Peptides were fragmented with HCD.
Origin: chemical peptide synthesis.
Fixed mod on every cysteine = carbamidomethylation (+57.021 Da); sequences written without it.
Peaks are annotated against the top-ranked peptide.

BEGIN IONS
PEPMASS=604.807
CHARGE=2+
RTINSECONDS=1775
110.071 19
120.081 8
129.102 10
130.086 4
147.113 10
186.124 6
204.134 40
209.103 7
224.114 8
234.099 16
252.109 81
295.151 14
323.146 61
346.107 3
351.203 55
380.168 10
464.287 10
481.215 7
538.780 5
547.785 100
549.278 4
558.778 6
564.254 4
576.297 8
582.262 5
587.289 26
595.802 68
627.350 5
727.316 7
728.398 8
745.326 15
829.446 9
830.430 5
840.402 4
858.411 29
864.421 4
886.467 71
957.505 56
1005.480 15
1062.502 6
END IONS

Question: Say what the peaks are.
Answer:
  110.07 Imm-H
  120.08 Imm-F
  129.10 y_1-H2O
  130.09 y_1-NH3
  147.11 y_1
  186.12 y_2-H2O
  204.13 y_2
  209.10 internal-HA
  224.11 a_3
  234.10 b_3-H2O
  252.11 b_3
  295.15 a_4
  323.15 b_4
  351.20 y_3
  380.17 b_5
  464.29 y_4
  481.22 b_6
  538.78 y_10-H2O^2+
  547.79 y_10^2+
  564.25 b_7-H2O
  576.30 y_11^2+
  582.26 b_7
  595.80 precursor-H2O^2+
  627.35 y_5
  727.32 b_8-H2O
  728.40 y_6
  745.33 b_8
  829.45 y_7
  840.40 b_9-H2O
  858.41 b_9
  886.47 y_8
  957.51 y_9
  1005.48 b_10
  1062.50 b_11

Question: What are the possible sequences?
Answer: GGHAGTTYIFGK
Estimated confidence: confident

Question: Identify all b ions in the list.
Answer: b3, b4, b5, b6, b7, b8, b9, b10 and b11.